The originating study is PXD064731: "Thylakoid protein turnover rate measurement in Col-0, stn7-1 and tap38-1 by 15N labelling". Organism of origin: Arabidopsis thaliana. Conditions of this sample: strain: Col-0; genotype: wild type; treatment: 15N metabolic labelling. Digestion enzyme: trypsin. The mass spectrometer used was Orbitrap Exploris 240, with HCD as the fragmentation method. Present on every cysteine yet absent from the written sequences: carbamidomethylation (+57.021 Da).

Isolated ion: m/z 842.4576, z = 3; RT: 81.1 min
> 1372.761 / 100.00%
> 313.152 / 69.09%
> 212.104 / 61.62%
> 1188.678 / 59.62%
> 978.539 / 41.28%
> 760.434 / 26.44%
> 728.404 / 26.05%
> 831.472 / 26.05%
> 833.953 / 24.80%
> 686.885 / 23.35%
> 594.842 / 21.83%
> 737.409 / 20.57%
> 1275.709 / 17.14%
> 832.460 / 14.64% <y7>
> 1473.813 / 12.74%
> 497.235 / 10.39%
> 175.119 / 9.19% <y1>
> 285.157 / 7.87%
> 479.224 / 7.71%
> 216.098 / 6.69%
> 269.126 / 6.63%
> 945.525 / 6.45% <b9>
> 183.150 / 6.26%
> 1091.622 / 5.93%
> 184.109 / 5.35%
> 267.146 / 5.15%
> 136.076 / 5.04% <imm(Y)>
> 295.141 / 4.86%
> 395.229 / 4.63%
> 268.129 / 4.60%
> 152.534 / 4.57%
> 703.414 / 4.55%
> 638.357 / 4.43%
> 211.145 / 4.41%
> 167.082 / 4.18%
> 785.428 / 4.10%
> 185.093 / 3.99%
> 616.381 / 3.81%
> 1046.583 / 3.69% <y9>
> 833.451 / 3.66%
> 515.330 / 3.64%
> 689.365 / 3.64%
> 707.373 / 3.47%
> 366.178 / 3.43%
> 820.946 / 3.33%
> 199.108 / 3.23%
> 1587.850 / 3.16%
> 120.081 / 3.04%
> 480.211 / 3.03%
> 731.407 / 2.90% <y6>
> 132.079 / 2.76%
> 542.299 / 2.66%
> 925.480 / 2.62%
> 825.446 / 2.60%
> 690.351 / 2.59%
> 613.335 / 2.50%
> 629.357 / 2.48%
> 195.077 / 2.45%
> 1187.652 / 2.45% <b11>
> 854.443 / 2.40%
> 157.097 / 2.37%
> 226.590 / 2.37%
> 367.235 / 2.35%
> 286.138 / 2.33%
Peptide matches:
#1 (pyro)-QLHTLANALLEYETLTAEDIKR: 90%
Mods: cyclisation to pyroglutamate on the N-terminus; Monoisotopic mass: 2524.3173 Da; Error: +13.3 ppm; Bonds covered: 6 of 21